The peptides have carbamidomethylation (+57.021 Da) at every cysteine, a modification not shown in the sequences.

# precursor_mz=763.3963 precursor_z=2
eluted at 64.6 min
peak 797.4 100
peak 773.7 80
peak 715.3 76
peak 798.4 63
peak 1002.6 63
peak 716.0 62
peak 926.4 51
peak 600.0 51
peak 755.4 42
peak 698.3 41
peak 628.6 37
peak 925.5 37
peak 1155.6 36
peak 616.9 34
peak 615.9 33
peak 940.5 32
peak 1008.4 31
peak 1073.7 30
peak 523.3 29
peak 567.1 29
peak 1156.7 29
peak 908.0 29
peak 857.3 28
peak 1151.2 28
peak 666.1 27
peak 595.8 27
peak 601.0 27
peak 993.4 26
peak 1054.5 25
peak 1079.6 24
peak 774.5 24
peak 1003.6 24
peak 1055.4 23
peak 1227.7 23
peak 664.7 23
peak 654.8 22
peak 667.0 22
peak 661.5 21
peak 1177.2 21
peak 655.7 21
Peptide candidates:
#1 LSVATEQPELEGPR (0.75)
Observed mass: 1524.778 Da
Assignments:
ion	m/z
y7	797.4
y7 isotope	798.4
y8	925.5
y10	1155.6
y10 isotope	1156.7
y9	1054.5

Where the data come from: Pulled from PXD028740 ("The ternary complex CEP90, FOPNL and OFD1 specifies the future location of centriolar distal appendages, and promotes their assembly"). Organism(s): Homo sapiens. Sample details: strain: HEK293 Flp-In T-REx; material: centrosome-nucleus complexes; extract: streptavidin pull-down (BioID). The protein sample was treated with trypsin for digestion. Instrument = Orbitrap Fusion; fragmentation = CID. Low-resolution MS/MS; allow 0.5 m/z on fragment masses.